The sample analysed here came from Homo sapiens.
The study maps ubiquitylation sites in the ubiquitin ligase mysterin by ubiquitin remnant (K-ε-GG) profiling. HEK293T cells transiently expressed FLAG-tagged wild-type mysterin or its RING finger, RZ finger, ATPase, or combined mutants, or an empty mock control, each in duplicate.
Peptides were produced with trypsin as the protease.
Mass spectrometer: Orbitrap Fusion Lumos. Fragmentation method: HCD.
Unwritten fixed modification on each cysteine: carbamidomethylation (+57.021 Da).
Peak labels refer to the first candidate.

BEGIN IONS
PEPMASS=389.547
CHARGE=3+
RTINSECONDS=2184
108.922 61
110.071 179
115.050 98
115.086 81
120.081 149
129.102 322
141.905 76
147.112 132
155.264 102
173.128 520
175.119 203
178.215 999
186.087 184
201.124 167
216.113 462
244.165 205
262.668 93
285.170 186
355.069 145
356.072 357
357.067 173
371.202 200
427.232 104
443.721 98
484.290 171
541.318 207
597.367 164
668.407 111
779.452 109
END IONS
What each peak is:
- 129.102: y1-H2O
- 371.202: y3
- 186.087: b3
- 110.071: H immonium
- 484.290: y4
- 597.367: y5
- 147.112: y1
- 668.407: y6
- 779.452: y7-NH3
- 427.232: int NQAL
- 115.050: b2
Putative IDs:
1. GGAANQALLHSK | firm
Mods: none | Elemental formula: C49H83N17O16 | Monoisotopic mass: 1165.6204 Da | Matched intensity: 29% | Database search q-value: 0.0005 | Precursor neutral mass: 1165.619 Da | Stretches of unproven order: A4-Q6, H10-S11